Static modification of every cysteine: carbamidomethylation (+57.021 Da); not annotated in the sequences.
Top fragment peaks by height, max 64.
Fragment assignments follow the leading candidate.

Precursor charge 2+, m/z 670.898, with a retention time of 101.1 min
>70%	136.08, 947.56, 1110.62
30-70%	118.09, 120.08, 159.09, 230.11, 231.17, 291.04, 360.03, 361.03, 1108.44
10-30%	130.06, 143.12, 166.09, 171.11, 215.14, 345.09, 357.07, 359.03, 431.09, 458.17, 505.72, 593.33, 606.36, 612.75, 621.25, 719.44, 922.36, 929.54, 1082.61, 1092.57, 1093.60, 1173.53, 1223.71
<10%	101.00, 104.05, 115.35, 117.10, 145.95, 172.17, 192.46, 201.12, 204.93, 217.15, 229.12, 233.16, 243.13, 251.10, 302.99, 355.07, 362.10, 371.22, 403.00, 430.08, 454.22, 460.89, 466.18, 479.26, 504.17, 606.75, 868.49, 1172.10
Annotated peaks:
y1	118.09
y2	231.17
b2	243.13
b5	606.36
b6	719.44
b8	947.56
b9	1110.62
b10	1223.71
b8-H2O	929.54
a2	215.14
immonium Y	136.08
Candidate: ELLLHLIDYLV
Estimated confidence: 99%
Other possibilities: none
Molecular formula: C65H105N13O17
Theoretical neutral mass: 1339.7751 Da
Intensity explained: 36%
Cleavages seen: 6 of 10
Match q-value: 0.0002
Species: Homo sapiens

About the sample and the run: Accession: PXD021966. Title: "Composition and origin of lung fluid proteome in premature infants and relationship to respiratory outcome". The sample derives from Homo sapiens. Sample conditions: material: tracheal aspirate; clinical group: intubated premature infant with lung injury. Proteins were cut into peptides with trypsin. These are HCD spectra acquired on Q Exactive.